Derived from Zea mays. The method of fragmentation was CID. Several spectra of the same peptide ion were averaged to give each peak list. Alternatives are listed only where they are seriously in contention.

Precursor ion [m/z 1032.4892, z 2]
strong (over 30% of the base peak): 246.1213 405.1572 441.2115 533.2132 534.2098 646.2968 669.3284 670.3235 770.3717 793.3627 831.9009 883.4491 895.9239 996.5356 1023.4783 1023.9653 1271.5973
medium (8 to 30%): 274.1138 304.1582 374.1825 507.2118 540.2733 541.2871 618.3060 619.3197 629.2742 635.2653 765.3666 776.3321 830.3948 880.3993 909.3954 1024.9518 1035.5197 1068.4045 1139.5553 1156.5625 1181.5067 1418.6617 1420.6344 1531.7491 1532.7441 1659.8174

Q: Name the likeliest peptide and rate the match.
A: C[Carbamidomethyl]IMQLFDC[Carbamidomethyl]LLTEVHER
Probability correct: 0.99

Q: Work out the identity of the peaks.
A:
mz,ion
895.9239,y14 2+
770.3717,y6
646.2968,b5
883.4491,y7
1023.9653,precursor-NH3 2+
533.2132,b4
1271.5973,y10
441.2115,y3
996.5356,y8
246.1213,a2
669.3284,y5
405.1572,b3
534.2098,b4 M+1
793.3627,b6
1023.4783,precursor-H2O 2+
274.1138,b2
1156.5625,y9
765.3666,a6
540.2733,y4
618.3060,a5
830.3948,y13 2+
1418.6617,y11
1068.4045,b8
1181.5067,b9
304.1582,y2
1659.8174,y13
1139.5553,y9-NH3
629.2742,b5-NH3
776.3321,b6-NH3
1531.7491,y12

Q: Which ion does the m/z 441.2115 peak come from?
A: m/z 441.2115: y3, the last 3 residues (HER), charge 1+.

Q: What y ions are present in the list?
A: y2, y3, y4, y5, y6, y7, y8, y9, y10, y11, y12, y13 and y14.

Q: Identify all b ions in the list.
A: b2, b3, b4, b5, b6, b8 and b9.